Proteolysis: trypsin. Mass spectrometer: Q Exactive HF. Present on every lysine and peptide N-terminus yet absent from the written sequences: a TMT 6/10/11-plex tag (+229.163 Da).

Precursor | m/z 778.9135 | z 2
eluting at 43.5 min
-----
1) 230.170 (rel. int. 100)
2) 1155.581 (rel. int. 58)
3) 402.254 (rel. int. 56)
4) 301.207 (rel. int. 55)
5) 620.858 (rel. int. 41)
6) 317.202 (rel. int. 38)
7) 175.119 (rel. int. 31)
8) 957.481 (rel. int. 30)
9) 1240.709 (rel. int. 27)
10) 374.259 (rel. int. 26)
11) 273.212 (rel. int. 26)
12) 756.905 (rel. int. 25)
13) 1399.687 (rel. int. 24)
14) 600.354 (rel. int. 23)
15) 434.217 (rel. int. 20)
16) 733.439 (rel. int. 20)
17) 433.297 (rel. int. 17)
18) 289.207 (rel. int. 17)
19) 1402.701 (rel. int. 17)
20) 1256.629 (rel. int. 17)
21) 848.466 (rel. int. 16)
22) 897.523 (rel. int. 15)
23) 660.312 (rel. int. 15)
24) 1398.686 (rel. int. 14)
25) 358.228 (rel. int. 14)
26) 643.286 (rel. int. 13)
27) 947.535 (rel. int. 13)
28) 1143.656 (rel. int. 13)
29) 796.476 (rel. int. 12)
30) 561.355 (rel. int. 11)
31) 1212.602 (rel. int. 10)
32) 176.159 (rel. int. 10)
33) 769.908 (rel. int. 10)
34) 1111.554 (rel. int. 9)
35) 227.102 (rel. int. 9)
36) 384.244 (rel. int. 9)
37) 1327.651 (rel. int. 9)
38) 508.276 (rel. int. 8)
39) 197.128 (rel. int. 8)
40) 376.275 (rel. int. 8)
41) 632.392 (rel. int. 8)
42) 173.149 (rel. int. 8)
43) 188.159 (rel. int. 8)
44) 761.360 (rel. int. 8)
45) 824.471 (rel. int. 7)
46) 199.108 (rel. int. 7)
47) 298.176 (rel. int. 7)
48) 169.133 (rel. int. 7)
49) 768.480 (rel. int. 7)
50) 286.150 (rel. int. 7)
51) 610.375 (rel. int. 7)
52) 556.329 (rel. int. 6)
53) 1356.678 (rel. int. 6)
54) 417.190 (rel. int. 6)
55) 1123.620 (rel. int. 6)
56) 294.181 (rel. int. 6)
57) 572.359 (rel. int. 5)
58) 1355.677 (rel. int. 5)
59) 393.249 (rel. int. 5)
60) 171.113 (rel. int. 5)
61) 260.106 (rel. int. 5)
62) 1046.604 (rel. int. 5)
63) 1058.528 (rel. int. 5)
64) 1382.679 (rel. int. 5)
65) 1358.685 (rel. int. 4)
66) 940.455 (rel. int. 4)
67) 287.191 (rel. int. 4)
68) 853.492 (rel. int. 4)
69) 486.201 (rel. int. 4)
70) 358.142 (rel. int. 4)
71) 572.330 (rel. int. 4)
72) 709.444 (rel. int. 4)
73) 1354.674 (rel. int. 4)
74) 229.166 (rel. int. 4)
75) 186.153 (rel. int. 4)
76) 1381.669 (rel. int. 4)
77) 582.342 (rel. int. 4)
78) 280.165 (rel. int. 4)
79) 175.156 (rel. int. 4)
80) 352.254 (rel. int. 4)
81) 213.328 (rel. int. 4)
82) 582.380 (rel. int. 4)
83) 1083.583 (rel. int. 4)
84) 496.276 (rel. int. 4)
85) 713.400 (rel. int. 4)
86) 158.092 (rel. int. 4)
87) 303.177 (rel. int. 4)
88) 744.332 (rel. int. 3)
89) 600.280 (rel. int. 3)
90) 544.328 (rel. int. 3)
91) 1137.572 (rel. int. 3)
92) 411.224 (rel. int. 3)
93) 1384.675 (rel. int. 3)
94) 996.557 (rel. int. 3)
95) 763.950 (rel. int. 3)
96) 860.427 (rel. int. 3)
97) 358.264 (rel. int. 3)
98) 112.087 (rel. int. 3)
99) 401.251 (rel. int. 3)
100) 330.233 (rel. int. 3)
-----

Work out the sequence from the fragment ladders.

The precursor m/z of 778.9135 at charge 2+ translates to a neutral mass of 1555.812 Da.

Starting from water plus a proton (19.018), the y series reads from the C-terminus:
y1 175.119: +156.101 = R
y2 303.177: +128.058 = Q
y3 434.217: +131.040 = M
y5 660.312: +226.095 = a gap that fits E + P (order open)
y6 761.360: +101.048 = T
y7 860.427: +99.067 = V
y8 957.481: +97.054 = P
y9 1058.528: +101.047 = T
y10 1155.581: +97.053 = P
y11 1256.629: +101.048 = T
Gap from the last y ion to MH+: 300.19 = A with the terminal +229.16

We read the b series from the N-terminus, starting from a proton (1.007):
b1 301.207: +300.200 = A with the terminal +229.16
b2 402.254: +101.047 = T
b4 600.354: +198.100 = a gap that fits P + T (order open)
b6 796.476: +196.122 = a gap that fits P + V (order open)
b7 897.523: +101.047 = T
b9 1123.620: +226.097 = a gap that fits E + P (order open)
Gap from the last b ion to MH+ - H2O: 415.19 = unidentified residues

What the steps support is ATPTPVT<gap 226.097>MQR; they leave the rest open.

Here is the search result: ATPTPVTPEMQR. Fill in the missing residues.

The gap of 226.097 is PE, calculated 226.095.
Peptide mass: 1555.823 Da (calculated).

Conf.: secure
Ion assignments:
  112.09 imm. R-NH3
  158.09 y1-NH3
  169.13 internal-PV-CO
  171.11 internal-TP-CO
  175.12 y1
  197.13 internal-PV
  199.11 internal-TP
  227.10 internal-PE
  230.17 intact tag
  260.11 internal-MQ
  273.21 a1
  280.17 internal-TPV-H2O
  286.15 y2-NH3
  298.18 internal-TPV
  301.21 b1
  303.18 y2
  358.14 internal-PEM
  374.26 a2
  384.24 b2-H2O
  402.25 b2
  417.19 y3-NH3
  434.22 y3
  486.20 internal-PEMQ
  496.28 internal-PTPVT
  572.36 a4
  582.34 b4-H2O
  600.35 b4
  643.29 y5-NH3
  660.31 y5
  744.33 y6-NH3
  761.36 y6
  768.48 a6
  769.91 prec-H2O++
  796.48 b6
  860.43 y7
  897.52 b7
  940.46 y8-NH3
  957.48 y8
  1058.53 y9
  1123.62 b9
  1137.57 y10-H2O
  1155.58 y10
  1256.63 y11